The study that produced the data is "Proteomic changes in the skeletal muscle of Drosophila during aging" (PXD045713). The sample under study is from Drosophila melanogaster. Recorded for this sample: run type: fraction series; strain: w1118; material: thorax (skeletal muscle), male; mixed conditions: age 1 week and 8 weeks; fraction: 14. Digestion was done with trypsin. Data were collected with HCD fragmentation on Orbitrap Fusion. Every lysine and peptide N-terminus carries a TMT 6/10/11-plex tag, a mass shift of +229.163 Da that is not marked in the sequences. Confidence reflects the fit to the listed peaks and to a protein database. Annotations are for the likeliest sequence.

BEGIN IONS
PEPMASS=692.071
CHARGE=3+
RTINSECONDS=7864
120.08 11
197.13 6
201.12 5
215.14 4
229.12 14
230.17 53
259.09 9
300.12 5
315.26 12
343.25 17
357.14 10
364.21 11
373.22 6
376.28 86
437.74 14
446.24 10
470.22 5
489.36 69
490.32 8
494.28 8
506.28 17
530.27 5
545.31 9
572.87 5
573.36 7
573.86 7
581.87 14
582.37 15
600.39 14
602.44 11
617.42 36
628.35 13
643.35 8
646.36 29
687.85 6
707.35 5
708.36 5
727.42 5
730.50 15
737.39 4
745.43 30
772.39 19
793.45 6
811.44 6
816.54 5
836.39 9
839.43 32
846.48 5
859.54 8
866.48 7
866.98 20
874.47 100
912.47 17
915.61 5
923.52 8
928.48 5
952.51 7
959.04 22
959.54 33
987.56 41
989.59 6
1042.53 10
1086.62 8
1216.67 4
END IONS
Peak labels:
internal VT 201.12
internal VE 229.12
cleaved tag 230.17
internal EE 259.09
y1 376.28
b2 446.24
y2 489.36
b3 545.31
y3-NH3 600.39
y3 617.42
b4-H2O 628.35
b4 646.36
b5-H2O 727.42
y4 730.50
b5 745.43
a6 846.48
y5 859.54
b6 874.47
b7 987.56
b8 1086.62
Interpretation: TDVTVELVEELQLK
ID confidence: 0.99
PTMs: only the fixed ones; Molecular formula: C87[13C]8H162N18[15N]2O30; Theoretical neutral mass: 2073.1975 Da; Backbone bonds with an ion: 12 of 13; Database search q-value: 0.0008; Source protein: Endophilin-A (EndoA, Q8T390); Order not shown by the fragments: T1-D2